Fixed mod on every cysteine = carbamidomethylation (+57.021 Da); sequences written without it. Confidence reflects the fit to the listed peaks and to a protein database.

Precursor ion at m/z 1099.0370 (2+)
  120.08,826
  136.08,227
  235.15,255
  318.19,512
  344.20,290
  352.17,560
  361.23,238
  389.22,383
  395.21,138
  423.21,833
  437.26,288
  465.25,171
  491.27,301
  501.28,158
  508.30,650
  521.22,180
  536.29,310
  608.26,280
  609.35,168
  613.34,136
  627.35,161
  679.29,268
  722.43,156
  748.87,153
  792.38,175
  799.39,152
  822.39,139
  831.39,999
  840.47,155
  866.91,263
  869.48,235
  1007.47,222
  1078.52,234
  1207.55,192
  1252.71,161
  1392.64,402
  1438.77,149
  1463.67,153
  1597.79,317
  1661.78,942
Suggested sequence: LGFFAPTAGQEASQLASHFAM[Oxidation] (highly likely, 95%); else LGFFAPTAGQEASQLASH[Oxidation]FAM (less likely, 5%)
Same sequence; the site is what is uncertain.
Formula: C99H145N25O30S
Monoisotopic mass: 2196.0310 Da
Error: +12.9 ppm
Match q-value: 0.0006
Protein's organism: Carnobacterium maltaromaticum
Specificity: one end was not made by the enzyme
Residues the ladder does not order: L1-F3, P6-T7, G9-Q10, S13-Q14, H18-M21
Fragment ions for the first candidate:
  120.08,826 = immonium F
  136.08,227 = ?
  235.15,255 = ?
  318.19,512 = b3
  344.20,290 = ?
  352.17,560 = GFF internal
  361.23,238 = ?
  389.22,383 = ?
  395.21,138 = ?
  423.21,833 = GFFA internal
  437.26,288 = a4
  465.25,171 = b4
  491.27,301 = ?
  501.28,158 = ?
  508.30,650 = a5
  521.22,180 = y4
  536.29,310 = b5
  608.26,280 = y5
  609.35,168 = ?
  613.34,136 = ?
  627.35,161 = ?
  679.29,268 = y6
  722.43,156 = ?
  748.87,153 = ?
  792.38,175 = y7
  799.39,152 = y16-CH4SO++
  822.39,139 = y16-H2O++
  831.39,999 = y16++
  840.47,155 = ?
  866.91,263 = y17++
  869.48,235 = ?
  1007.47,222 = y9
  1078.52,234 = y10
  1207.55,192 = y11
  1252.71,161 = ?
  1392.64,402 = y13
  1438.77,149 = ?
  1463.67,153 = y14
  1597.79,317 = y16-CH4SO
  1661.78,942 = y16

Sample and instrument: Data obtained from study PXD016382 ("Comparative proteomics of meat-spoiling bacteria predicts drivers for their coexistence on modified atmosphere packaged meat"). Recorded for this sample: material: bacterial cells; medium: meat simulation medium; time: exponential growth phase. Proteolysis: trypsin. Which instrument and fragmentation? Q Exactive HF-X and HCD.